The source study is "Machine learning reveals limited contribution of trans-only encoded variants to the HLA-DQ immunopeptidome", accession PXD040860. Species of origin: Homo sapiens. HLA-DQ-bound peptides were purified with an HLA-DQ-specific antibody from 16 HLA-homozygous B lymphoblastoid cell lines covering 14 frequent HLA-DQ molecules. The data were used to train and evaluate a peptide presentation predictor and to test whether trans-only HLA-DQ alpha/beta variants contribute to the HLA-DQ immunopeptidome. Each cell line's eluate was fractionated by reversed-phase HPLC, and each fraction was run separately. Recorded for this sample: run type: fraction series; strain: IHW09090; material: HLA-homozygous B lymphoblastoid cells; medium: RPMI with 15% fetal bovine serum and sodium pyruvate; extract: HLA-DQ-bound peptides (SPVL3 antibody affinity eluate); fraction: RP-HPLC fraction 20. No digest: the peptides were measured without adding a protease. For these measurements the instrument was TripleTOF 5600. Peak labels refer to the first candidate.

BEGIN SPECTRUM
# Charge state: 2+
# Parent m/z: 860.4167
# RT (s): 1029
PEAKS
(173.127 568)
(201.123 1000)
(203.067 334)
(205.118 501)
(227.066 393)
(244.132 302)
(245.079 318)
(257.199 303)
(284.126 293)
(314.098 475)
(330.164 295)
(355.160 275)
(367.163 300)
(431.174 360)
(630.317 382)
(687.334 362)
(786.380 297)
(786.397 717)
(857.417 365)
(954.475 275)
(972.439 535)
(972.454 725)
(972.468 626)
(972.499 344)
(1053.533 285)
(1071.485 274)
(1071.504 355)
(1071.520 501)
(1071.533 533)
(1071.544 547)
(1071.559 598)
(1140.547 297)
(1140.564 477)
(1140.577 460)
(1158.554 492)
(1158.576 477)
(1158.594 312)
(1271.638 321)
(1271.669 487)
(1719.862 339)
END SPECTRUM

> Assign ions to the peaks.
m/z 205.12: y2
m/z 201.12: b2
m/z 630.32: b6
m/z 687.33: b7
m/z 786.40: b8
m/z 972.47: b10
m/z 1071.53: b11
m/z 1158.55: b12
m/z 1271.64: b13
m/z 431.17: y4-H2O
m/z 1053.53: b11-H2O
m/z 1140.55: b12-H2O
m/z 173.13: a2
m/z 330.16: internal SIE

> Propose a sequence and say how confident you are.
VTADKDGVADVSIEDSV [99%]

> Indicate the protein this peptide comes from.
Superoxide dismutase [Cu-Zn] (SOD1, P00441), residues 88 to 104.

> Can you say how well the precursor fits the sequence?
Computed m/z 860.4178, giving -1.3 ppm error.

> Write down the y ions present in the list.
y2.

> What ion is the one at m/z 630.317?
The ion at m/z 630.317 is b6, corresponding to the first 6 residues (VTADKD), charge 1+.